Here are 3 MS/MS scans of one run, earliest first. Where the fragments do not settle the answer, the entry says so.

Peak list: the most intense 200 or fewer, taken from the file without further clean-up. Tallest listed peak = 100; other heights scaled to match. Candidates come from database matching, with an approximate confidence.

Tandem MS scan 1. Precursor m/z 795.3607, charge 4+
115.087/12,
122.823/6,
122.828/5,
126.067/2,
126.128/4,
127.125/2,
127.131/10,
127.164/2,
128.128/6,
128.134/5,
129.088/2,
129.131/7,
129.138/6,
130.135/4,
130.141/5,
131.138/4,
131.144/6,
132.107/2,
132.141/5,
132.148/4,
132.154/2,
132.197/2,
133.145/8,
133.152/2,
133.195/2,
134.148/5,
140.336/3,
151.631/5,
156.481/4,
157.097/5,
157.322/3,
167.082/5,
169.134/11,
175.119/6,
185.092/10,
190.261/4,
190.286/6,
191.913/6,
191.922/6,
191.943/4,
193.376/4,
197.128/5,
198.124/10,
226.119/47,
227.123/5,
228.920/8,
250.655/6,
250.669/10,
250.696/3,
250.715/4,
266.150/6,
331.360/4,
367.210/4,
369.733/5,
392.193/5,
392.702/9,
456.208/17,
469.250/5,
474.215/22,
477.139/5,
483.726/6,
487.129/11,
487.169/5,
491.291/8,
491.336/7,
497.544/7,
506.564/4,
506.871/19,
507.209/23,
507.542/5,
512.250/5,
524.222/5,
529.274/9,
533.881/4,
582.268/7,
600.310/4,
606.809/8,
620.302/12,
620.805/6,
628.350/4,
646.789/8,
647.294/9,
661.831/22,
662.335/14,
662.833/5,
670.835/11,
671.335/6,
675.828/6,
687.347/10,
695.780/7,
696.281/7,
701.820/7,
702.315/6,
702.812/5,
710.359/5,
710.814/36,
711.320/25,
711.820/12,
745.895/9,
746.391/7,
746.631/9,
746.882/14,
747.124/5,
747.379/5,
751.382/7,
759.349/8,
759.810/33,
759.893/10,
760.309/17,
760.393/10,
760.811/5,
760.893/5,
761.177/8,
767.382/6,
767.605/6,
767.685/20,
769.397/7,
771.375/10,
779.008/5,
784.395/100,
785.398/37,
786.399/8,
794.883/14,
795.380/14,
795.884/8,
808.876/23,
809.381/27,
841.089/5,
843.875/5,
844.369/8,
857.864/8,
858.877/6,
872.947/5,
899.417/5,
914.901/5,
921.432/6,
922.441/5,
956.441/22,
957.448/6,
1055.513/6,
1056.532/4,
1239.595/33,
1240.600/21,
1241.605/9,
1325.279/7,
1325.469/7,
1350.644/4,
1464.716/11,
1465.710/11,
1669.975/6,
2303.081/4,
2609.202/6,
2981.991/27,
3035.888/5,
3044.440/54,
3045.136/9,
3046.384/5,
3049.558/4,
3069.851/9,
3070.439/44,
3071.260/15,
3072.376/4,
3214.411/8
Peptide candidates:
1. [TMTpro]-S[Phospho]RGSGHS[Phospho]QEQPVPQPSVGDPSAPQER, probability 55%
2. [TMTpro]-SRGS[Phospho]GHS[Phospho]QEQPVPQPSVGDPSAPQER, probability 35%
3. [TMTpro]-S[Phospho]RGS[Phospho]GHSQEQPVPQPSVGDPSAPQER, probability 5%
Peak assignments (best match):
reporter	126.128
reporter	127.125
reporter	127.131
reporter	128.128
reporter	128.134
reporter	129.131
reporter	129.138
reporter	130.135
reporter	130.141
reporter	131.138
reporter	131.144
reporter	132.141
reporter	132.148
reporter	132.154
reporter	133.145
reporter	133.152
reporter	134.148
y1	175.119
y7(2+)	392.702
PSVGD internal	456.208
b6(2+)	483.726
b10(3+)	506.871
b10(3+) M+1	507.209
b10(3+) M+2	507.542
y4-NH3	512.250
y4	529.274
b8-H3PO4(2+)	582.268
y5	600.310
y12(2+)	620.302
y12(2+) M+1	620.805
b9-H3PO4(2+)	646.789
b14(3+)	647.294
y13-NH3(2+)	675.828
y6	687.347
b9(2+)	695.780
b9(2+) M+1	696.281
b10-H3PO4(2+)	710.814
b10-H3PO4(2+) M+1	711.320
b10-H3PO4(2+) M+2	711.820
b11-H3PO4(2+)	759.349
b10(2+)	759.810
b10(2+) M+1	760.309
b10(2+) M+2	760.811
y7-NH3	767.382
y7	784.395
y7 M+1	785.398
y7 M+2	786.399
b12-H3PO4(2+)	808.876
b12-H3PO4(2+) M+1	809.381
b12(2+)	857.864
y8	899.417
b14-H3PO4(2+)	921.432
y9	956.441
y9 M+1	957.448
y10	1055.513
y12	1239.595
y12 M+1	1240.600
y12 M+2	1241.605
y13-NH3	1350.644
y14	1464.716
y14 M+1	1465.710
y25-H3PO4	2609.202

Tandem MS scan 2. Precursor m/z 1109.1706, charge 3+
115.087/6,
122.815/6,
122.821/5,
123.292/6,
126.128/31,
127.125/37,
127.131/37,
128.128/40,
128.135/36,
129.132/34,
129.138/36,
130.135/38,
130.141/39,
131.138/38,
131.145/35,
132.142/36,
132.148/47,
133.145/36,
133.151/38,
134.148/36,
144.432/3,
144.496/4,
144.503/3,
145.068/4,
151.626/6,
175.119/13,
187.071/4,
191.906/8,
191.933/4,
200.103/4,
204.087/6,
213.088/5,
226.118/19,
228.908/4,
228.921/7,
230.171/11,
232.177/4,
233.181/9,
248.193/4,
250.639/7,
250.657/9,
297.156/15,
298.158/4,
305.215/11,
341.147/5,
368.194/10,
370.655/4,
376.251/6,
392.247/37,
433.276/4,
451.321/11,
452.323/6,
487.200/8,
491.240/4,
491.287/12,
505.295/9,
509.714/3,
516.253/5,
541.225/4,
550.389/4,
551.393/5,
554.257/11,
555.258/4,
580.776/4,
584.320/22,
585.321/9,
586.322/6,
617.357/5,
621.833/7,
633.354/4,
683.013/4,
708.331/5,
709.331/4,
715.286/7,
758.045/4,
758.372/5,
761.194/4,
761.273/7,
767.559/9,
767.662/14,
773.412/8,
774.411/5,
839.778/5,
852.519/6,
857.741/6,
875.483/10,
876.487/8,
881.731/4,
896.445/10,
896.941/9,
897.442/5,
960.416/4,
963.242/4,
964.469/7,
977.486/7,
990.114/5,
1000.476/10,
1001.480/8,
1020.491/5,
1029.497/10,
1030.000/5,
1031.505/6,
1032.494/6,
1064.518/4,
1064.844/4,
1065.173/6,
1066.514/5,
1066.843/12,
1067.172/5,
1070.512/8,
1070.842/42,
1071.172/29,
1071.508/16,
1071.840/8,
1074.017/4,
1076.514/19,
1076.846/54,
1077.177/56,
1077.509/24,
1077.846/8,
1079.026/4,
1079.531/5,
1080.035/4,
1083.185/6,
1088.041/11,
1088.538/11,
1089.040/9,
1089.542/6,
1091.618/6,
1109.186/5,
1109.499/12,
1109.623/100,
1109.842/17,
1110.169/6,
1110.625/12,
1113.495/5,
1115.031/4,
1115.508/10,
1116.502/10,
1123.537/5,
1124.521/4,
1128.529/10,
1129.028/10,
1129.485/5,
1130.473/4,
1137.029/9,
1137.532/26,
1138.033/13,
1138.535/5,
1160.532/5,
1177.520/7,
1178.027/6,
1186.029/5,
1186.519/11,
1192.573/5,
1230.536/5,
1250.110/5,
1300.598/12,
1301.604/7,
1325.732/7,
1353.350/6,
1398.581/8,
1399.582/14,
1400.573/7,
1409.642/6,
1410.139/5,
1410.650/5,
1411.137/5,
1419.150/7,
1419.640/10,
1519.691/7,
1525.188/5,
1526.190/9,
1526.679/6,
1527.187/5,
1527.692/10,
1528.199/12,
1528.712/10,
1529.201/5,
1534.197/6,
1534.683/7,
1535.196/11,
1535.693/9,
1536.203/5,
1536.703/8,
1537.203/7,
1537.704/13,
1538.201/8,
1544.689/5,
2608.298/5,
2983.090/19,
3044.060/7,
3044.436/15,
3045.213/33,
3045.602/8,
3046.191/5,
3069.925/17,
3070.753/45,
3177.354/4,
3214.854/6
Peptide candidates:
1. [TMTpro]-SPQGSSES[Phospho]TSSDK[TMTpro]EDDEATDYVFR, probability 30%
2. [TMTpro]-SPQGS[Phospho]SESTSSDK[TMTpro]EDDEATDYVFR, probability 20%
3. [TMTpro]-SPQGSSESTS[Phospho]SDK[TMTpro]EDDEATDYVFR, probability 10%
4. [TMTpro]-SPQGSSEST[Phospho]SSDK[TMTpro]EDDEATDYVFR, probability 10%
Peak assignments (best match):
reporter	126.128
reporter	127.125
reporter	127.131
reporter	128.128
reporter	128.135
reporter	129.132
reporter	129.138
reporter	130.135
reporter	130.141
reporter	131.138
reporter	131.145
reporter	132.142
reporter	132.148
reporter	133.145
reporter	133.151
reporter	134.148
y1	175.119
intact tag	305.215
b1	392.247
y4	584.320
y4 M+1	585.321
y4 M+2	586.322
b3	617.357
y12(2+)	896.445
y12(2+) M+1	896.941
y12(2+) M+2	897.442
b7	977.486
y8	1000.476
y8 M+1	1001.480
parent-H3PO4(3+)	1076.514
parent-H3PO4(3+) M+1	1076.846
parent-H3PO4(3+) M+2	1077.177
parent-H3PO4(3+) M+3	1077.509
y9	1115.508
y9 M+1	1116.502
y10	1230.536

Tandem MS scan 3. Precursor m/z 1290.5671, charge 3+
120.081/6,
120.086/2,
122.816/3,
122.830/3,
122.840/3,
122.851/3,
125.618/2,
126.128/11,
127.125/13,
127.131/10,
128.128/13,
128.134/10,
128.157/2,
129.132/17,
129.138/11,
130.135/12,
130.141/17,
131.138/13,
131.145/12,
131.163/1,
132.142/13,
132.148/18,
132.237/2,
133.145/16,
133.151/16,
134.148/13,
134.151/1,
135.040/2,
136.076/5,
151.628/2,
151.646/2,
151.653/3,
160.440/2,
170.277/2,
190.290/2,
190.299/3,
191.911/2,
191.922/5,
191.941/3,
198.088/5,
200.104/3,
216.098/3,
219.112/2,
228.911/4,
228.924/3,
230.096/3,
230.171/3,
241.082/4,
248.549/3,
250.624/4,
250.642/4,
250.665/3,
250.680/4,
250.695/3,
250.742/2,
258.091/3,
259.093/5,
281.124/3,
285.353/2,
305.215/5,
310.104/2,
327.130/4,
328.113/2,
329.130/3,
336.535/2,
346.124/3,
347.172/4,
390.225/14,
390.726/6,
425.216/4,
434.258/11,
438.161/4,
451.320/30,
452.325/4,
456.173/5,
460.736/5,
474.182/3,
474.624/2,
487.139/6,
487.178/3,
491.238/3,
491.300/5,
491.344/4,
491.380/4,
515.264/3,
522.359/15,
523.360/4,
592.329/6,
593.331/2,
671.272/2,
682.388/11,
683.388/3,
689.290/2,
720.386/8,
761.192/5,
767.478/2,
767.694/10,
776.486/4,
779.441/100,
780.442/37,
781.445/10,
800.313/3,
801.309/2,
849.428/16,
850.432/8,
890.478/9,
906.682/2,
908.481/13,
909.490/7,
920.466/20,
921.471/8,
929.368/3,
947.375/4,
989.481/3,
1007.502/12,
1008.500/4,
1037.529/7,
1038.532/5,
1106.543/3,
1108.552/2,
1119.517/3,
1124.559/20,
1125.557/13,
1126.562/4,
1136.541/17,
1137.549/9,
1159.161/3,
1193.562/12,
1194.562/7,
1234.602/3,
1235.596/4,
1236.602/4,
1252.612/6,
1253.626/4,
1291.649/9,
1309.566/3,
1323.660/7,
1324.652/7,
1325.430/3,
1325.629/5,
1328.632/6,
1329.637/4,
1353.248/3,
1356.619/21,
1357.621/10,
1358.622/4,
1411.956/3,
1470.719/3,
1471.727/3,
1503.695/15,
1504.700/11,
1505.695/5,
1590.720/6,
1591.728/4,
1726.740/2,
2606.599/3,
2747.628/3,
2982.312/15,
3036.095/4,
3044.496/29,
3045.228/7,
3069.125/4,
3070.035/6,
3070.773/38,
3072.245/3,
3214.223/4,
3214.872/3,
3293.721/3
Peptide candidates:
1. [TMTpro]-EGTQQAS[Phospho]EGYFSQSQEEEFAQSEEPC[Carbamidomethyl]AK[TMTpro], probability 25%
2. [TMTpro]-EGTQQASEGYFS[Phospho]QSQEEEFAQSEEPC[Carbamidomethyl]AK[TMTpro], probability 25%
3. [TMTpro]-EGTQQASEGYFSQS[Phospho]QEEEFAQSEEPC[Carbamidomethyl]AK[TMTpro], probability 20%
4. [TMTpro]-EGTQQASEGY[Phospho]FSQSQEEEFAQSEEPC[Carbamidomethyl]AK[TMTpro], probability 20%
Peak assignments (best match):
Imm-F	120.081
reporter	126.128
reporter	127.125
reporter	127.131
reporter	128.128
reporter	128.134
reporter	129.132
reporter	129.138
reporter	130.135
reporter	130.141
reporter	131.138
reporter	131.145
reporter	132.142
reporter	132.148
reporter	133.145
reporter	133.151
reporter	134.148
reporter	134.151
Imm-Y	136.076
intact tag	305.215
SEE-H2O internal	328.113
PC[Carbamidomethyl]A internal	329.130
SEE internal	346.124
FAQ internal	347.172
y4(2+)	390.225
y4(2+) M+1	390.726
b1	434.258
y1	451.320
y1 M+1	452.325
SQEE internal	474.182
y2	522.359
y2 M+1	523.360
b3	592.329
b3 M+1	593.331
y3	682.388
y3 M+1	683.388
b4	720.386
y4	779.441
y4 M+1	780.442
y4 M+2	781.445
y5-H2O	890.478
y5	908.481
y5 M+1	909.490
y6	1037.529
y6 M+1	1038.532
y7-H2O	1106.543
y7	1124.559
y7 M+1	1125.557
y7 M+2	1126.562
y8-H2O	1234.602
y8-NH3	1235.596
y8-NH3 M+1	1236.602
y8	1252.612
y8 M+1	1253.626
y9	1323.660
y9 M+1	1324.652
y10	1470.719
y10 M+1	1471.727
y25-H3PO4(2+)	1590.720

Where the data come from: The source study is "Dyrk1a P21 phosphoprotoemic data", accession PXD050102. Taxon: Mus musculus. The study characterises knock-in mice carrying a human autism-linked Dyrk1a frameshift mutation (I48K) and tests whether early chronic lithium treatment rescues their phenotypes. Whole-brain phospho-proteomes were compared between wild-type and mutant mice, vehicle- or lithium-treated, at postnatal day 21. Only two fraction runs are deposited, so each run likely holds several conditions. The sample: material: whole brain; time: postnatal day 21; extract: phosphopeptide immunoaffinity enrichment. The proteins were cleaved with trypsin. The fragmentation method was HCD, and the measurements were made on Orbitrap Fusion.